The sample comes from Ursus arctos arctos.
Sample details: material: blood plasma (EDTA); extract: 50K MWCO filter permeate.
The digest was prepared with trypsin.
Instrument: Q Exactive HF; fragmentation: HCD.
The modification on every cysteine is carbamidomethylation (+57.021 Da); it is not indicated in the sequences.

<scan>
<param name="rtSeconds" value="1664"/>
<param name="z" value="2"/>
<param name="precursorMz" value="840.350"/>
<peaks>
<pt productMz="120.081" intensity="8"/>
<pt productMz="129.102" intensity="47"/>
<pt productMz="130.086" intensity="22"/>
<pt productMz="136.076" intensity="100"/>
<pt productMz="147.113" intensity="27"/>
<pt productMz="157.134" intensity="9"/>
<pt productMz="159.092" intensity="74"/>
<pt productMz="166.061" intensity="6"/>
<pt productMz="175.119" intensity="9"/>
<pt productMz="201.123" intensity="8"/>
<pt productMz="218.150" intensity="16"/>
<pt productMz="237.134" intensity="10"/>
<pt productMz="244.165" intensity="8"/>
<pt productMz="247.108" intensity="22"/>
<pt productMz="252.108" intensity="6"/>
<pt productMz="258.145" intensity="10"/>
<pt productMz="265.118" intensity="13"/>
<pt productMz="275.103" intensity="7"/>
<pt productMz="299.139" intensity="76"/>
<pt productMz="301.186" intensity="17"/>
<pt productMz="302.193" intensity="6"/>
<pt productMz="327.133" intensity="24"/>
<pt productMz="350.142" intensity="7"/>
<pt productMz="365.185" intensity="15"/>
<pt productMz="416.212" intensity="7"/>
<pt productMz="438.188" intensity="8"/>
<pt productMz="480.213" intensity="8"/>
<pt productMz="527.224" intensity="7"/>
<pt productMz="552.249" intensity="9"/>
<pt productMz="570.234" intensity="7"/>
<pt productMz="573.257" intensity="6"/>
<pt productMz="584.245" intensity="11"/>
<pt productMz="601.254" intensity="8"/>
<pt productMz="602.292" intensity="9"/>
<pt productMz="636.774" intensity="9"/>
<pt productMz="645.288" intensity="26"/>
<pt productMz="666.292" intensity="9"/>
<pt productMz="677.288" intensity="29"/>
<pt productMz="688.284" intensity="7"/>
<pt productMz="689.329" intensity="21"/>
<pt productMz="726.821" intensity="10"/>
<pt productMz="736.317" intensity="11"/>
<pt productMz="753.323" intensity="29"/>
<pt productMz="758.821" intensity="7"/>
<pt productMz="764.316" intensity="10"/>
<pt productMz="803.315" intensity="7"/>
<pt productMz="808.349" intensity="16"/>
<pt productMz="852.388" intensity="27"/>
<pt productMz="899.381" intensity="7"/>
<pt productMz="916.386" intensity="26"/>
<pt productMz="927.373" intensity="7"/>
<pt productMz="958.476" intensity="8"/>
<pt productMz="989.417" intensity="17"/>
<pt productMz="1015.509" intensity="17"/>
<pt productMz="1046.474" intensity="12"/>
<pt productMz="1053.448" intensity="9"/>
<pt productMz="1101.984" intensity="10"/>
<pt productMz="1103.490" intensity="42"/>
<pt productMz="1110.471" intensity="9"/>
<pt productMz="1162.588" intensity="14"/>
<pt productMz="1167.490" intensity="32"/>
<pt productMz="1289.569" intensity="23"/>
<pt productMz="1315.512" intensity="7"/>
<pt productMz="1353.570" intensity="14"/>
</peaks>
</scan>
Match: YYWGGHYSWDM[+15.9949]AK, probability 99%
Theoretical neutral mass: 1678.6875 Da
Intensity explained: 80%
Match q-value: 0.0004
Order not fixed by the main ion series: none
Fragment assignments:
- y1-H2O+, 129.102
- y1-NH3+, 130.086
- imm Y, 136.076
- y1+, 147.113
- imm W, 159.092
- y2-NH3+, 201.123
- y2+, 218.150
- int GGH, 252.108
- a2+, 299.139
- y3-CH4SO+, 301.186
- b2+, 327.133
- y3+, 365.185
- y4-CH4SO+, 416.212
- int WGGH, 438.188
- y4+, 480.213
- y8++, 527.224
- y10-CH4SO++, 552.249
- b4+, 570.234
- y10++, 584.245
- y5-CH4SO+, 602.292
- y11-CH4SO++, 645.288
- y5+, 666.292
- y11++, 677.288
- y6-CH4SO+, 689.329
- y12-CH4SO++, 726.821
- a6+, 736.317
- y6+, 753.323
- y12++, 758.821
- b6+, 764.316
- precursor-CH4SO++, 808.349
- y7-CH4SO+, 852.388
- a7+, 899.381
- y7+, 916.386
- b7+, 927.373
- y9-CH4SO+, 1046.474
- y8+, 1053.448
- y10-CH4SO+, 1103.490
- y9+, 1110.471
- y10+, 1167.490
- y11-CH4SO+, 1289.569
- b10+, 1315.512
- y11+, 1353.570